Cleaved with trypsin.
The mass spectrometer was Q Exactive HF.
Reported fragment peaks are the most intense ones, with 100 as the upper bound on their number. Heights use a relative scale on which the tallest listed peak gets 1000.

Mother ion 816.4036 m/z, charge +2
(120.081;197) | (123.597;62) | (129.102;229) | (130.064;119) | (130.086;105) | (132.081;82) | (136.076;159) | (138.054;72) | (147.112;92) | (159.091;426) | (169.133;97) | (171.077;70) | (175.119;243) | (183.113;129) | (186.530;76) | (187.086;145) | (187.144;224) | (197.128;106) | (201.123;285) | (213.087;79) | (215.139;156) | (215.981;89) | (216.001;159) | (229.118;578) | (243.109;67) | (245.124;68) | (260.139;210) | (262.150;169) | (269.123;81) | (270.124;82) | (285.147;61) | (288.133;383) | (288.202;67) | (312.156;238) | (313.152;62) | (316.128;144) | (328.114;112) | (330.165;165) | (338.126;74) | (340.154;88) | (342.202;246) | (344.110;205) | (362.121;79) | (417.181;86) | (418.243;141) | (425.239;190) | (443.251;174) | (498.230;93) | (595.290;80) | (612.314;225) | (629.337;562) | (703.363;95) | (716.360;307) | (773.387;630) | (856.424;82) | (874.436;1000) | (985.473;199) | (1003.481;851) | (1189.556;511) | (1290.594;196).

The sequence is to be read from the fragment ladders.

In neutral form, the 2+ precursor at m/z 816.4036 has a mass of 1630.793 Da.

The y-ion series, read from the C-terminus, with a start of 19.018 (water plus a proton):
y1 175.119: +156.101 = R
y2 262.150: +87.031 = S
y? 418.243: +156.093 = a gap that could be R, or G + V
y? 716.360: +298.117 = a gap of unknown composition
y? 773.387: +57.027 = G
y? 874.436: +101.049 = T
y? 1189.556: +315.120 = a gap that could be E + W
y? 1290.594: +101.038 = T
Final y -> MH+: 341.21 = a gap of unknown composition

Reading from the N-terminal end, the b series starts at a proton (1.007):
b2 229.118: +228.111 = a gap that could be D + L/I, or E + V, or M + P
b3 342.202: +113.084 = L/I
b4 443.251: +101.049 = T
b5 629.337: +186.086 = W
b? 1003.481: +374.144 = a gap of unknown composition

The complement of y 874.436 lies 129.03 from b 629.337: E
The complement of y 716.360 lies 87.03 from b 1003.481: S
The complement of y 418.243 lies 211.08 from b 1003.481: a gap that could be N + P

Partial sequence: {228.111}LTWETGS{211.08}{156.093}SR. I and L are not distinguished.

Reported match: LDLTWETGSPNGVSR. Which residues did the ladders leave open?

LD weighs 228.111, for the gap of 228.111.
PN weighs 211.096, for the gap of 211.08.
GV weighs 156.090, for the gap of 156.093.
Whole peptide: calculated 1630.795 Da, measured 1630.793.

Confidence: 99%
Interpreted peaks:
immonium W	159.09
y1+	175.12
int LT-CO	187.14
int LT-H2O	197.13
a2+	201.12
int LT	215.14
b2+	229.12
y2-NH3+	245.12
int TW-CO	260.14
y2+	262.15
int PNG	269.12
int TW-H2O	270.12
int TW	288.13
int DLT-H2O	312.16
int WE	316.13
int DLT	330.17
b3+	342.20
y4+	418.24
b4-H2O+	425.24
b4+	443.25
y11++	595.29
y6-NH3+	612.31
b5+	629.34
y7+	716.36
y8+	773.39
y9-H2O+	856.42
y9+	874.44
b9-H2O+	985.47
b9+	1003.48
y11+	1189.56
y12+	1290.59